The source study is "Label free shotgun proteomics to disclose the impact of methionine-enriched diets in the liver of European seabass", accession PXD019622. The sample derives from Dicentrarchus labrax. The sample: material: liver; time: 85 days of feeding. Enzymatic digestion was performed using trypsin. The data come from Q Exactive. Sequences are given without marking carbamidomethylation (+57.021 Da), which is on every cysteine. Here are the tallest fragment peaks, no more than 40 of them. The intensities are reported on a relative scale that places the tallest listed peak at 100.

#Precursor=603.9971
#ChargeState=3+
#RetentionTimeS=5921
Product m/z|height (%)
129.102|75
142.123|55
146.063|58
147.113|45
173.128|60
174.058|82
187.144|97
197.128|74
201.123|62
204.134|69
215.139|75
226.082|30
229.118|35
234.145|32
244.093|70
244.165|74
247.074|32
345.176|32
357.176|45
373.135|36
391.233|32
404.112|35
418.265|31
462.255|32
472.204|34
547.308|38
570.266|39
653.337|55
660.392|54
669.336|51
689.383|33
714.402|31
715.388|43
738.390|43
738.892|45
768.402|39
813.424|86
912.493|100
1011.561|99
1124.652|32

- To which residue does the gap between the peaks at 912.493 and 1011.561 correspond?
  A difference of 99.068 is observed; it matches valine (V), residue mass 99.068.

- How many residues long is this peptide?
  A total of 16 residues.

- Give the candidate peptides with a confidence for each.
  LTVENEIVVGDHLFPK (0.99)

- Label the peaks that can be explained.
  147.113,y1
244.165,y2
391.233,y3
813.424,y7
912.493,y8
1011.561,y9
1124.652,y10
215.139,b2
129.102,y1-H2O
738.390,y6-H2O
197.128,b2-H2O
187.144,a2
357.176,int NEI
373.135,int ENE
472.204,int VENE

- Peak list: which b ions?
  b2.

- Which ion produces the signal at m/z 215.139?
  m/z 215.139 is assigned as b2, that is, the first 2 residues (LT), charge 1+.